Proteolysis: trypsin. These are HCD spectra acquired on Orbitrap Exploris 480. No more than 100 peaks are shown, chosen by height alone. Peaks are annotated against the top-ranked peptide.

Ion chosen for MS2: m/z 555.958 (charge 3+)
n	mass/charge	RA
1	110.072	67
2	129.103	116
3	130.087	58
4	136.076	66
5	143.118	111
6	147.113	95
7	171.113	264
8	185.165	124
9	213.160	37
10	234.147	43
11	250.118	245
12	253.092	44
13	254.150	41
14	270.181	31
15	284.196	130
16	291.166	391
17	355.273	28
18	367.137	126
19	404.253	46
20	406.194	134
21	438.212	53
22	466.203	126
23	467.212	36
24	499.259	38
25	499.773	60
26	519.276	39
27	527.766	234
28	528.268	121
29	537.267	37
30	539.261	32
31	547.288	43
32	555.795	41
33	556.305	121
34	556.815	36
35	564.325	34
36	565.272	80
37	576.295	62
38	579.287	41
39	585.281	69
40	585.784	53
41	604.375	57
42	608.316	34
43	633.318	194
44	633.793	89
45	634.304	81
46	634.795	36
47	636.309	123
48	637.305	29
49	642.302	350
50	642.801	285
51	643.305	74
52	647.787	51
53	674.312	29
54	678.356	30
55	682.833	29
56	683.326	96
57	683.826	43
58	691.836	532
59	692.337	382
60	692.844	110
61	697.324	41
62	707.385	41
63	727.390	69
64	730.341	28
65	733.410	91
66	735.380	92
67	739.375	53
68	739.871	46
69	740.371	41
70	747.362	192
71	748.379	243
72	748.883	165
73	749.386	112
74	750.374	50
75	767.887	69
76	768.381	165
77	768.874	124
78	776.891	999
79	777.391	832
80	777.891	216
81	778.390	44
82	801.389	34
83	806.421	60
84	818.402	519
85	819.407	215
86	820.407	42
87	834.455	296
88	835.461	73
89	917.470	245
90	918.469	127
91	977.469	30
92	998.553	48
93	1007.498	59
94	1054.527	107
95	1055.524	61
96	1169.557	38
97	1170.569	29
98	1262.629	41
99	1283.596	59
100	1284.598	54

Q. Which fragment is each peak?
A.
y1 +K: 147.113
y2 +S: 234.147
y3 +G: 291.166
y4 +D: 406.194
y5 +L: 519.276
y6 +G: 576.295
y7 +G: 633.318
y8 +N: 747.362
y9 +A: 818.402
y10 +V: 917.470
y11 +H: 1054.527
y11 2+: 527.766
y12 +D: 1169.557
y12 2+: 585.281
y13 +N: 1283.596
y13 2+: 642.302
y14 2+ +V: 691.836
y15 2+ +L: 748.379
y16 2+ +G: 776.891
b2 +LG: 171.113
b3 +L: 284.196
y1-H2O: 129.103
y1-NH3: 130.087
y8-NH3: 730.341
y13-NH3 2+: 633.793
y14-H2O 2+: 682.833
y14-NH3 2+: 683.326
y15-H2O 2+: 739.375
y16-H2O 2+: 767.887
y16-NH3 2+: 768.381
b11-NH3 2+: 537.267
a2: 143.118
int. LV-CO: 185.165
int. LV: 213.160
int. DH: 253.092
int. GLV: 270.181
int. NDH: 367.137
int. VNDH: 466.203
Imm-H: 110.072
y11 2+ iso1: 528.268
y12 2+ iso1: 585.784
y13 2+ iso1: 642.801
y13 2+ iso2: 643.305
y14-NH3 2+ iso1: 683.826
y14 2+ iso1: 692.337
y14 2+ iso2: 692.844
y15-H2O 2+ iso1: 739.871
y15-H2O 2+ iso2: 740.371
y15 2+ iso1: 748.883
y15 2+ iso2: 749.386
y16 2+ iso1: 777.391
y16 2+ iso2: 777.891
y16 2+ iso3: 778.390
y9 iso1: 819.407
y9 iso2: 820.407
y10 iso1: 918.469
y11 iso1: 1055.524
y12 iso1: 1170.569
y13 iso1: 1284.598

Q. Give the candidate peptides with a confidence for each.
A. LGLVNDHVANGGLDGSK, secure

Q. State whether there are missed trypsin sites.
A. No missed sites.